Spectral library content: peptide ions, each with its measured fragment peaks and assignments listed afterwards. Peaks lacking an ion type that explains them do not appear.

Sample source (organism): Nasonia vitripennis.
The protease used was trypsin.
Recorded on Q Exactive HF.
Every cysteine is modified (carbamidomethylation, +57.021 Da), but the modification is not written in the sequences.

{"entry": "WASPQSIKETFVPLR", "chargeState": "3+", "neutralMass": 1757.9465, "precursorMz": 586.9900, "mz": [159.091,175.119,230.128,258.121,288.203,295.140,313.151,368.227,385.255,484.325,631.392,650.868,707.904,732.440,742.413,742.910,751.421,777.936,786.940,861.484,989.580,1189.693], "h": [100,52,39,28,18,13,22,14,67,26,30,13,79,45,11,11,74,20,58,67,58,30], "assignment": ["Imm-W","y1+","a2+","b2+","y2+","internal-SPQ-H2O","internal-SPQ","y3-NH3+","y3+","y4+","y5+","y11-NH3++","y12++","y6+","y13-H2O++","y13-NH3++","y13++","y14-H2O++","y14++","y7+","y8+","y10+"]}
Est. probability: 0.99

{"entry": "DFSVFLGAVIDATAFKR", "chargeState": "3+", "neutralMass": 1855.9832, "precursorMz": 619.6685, "mz": [143.118,159.112,171.113,175.119,185.165,187.107,213.160,219.148,228.134,235.107,242.150,247.143,261.159,263.102,316.164,318.181,332.124,334.175,341.217,350.134,389.217,431.193,450.279,461.261,461.762,510.793,521.317,546.310,574.823,622.367,631.368,693.404,704.901,797.954,808.430,921.514,1020.581,1091.624,1148.639,1261.730], "h": [4,13,5,16,9,10,5,4,14,100,9,5,10,26,4,11,40,15,8,14,9,12,4,4,4,5,5,5,16,10,16,24,16,6,43,60,25,8,42,7], "assignment": ["internal-LG-CO","internal-SV-CO","internal-LG","y1+","internal-VI-CO","internal-SV","internal-VI","internal-VF-CO","internal-GAV","a2+","internal-LGA","internal-VF","y4++","b2+","internal-FSV-H2O","internal-FLG","b3-H2O+","internal-FSV","internal-LGAV","b3+","internal-FLGA","b4-H2O+","y3+","y8++","y8++ iso1","y9++","y4+","y10++","y11++","y5+","y12++","y6+","y13++","y15++","y7+","y8+","y9+","y10+","y11+","y12+"]}
Est. probability: 0.99

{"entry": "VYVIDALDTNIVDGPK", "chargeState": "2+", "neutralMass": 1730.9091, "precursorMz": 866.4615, "mz": [129.102,136.075,147.112,157.133,185.128,201.123,216.098,229.118,235.143,263.138,300.155,301.186,328.185,331.121,362.206,399.222,416.211,515.282,628.357,742.414,843.456,958.481,1071.564,1142.605,1240.615,1257.628,1370.716,1469.792], "h": [12,33,6,5,6,5,5,5,51,100,8,26,10,9,37,7,11,12,5,7,23,37,34,25,5,48,31,10], "assignment": ["y1-H2O+","Imm-Y","y1+","internal-AL-CO","internal-AL","internal-ID-CO","internal-TN","internal-ID","a2+","b2+","internal-IDA","y3+","internal-VID","internal-DTN","b3+","internal-VIDA","y4+","y5+","y6+","y7+","y8+","y9+","y10+","y11+","y12-NH3+","y12+","y13+","y14+"]}
Est. probability: 0.99

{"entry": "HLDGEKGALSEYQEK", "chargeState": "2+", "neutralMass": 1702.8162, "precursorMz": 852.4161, "mz": [129.102,130.086,136.075,147.112,223.155,251.150,258.144,276.155,292.129,348.165,366.177,386.202,387.189,404.212,421.171,423.198,524.248,552.242,567.275,650.810,669.830,680.336,696.315,714.838,727.337,737.357,770.351,779.363,783.350,783.886,808.397,843.408,896.428,921.476,967.475,1007.466,1008.504,1024.493,1119.534,1137.553,1152.587,1338.653,1428.680,1436.660,1453.679,1557.703,1566.762], "h": [14,8,8,15,63,100,16,25,3,22,36,7,14,13,3,4,3,34,29,3,4,22,4,12,12,8,3,24,25,27,13,45,15,21,3,3,8,50,3,23,24,37,16,9,69,5,11], "assignment": ["y1-H2O+","y1-NH3+","Imm-Y","y1+","a2+","b2+","y2-H2O+","y2+","internal-YQ","b3-H2O+","b3+","y3-H2O+","y3-NH3+","y3+","internal-EYQ","b4+","a5+","b5+","y4+","b12++","y12++","b6+","y5+","b13++","y13++","b7+","b14-H2O++","b14++","y6+","y14++","b8+","prec-H2O++","y7+","b9+","y8+","y9-NH3+","b10+","y9+","b11-H2O+","b11+","y10+","y12+","b13+","y13-NH3+","y13+","b14+","y14+"]}
Est. probability: 0.99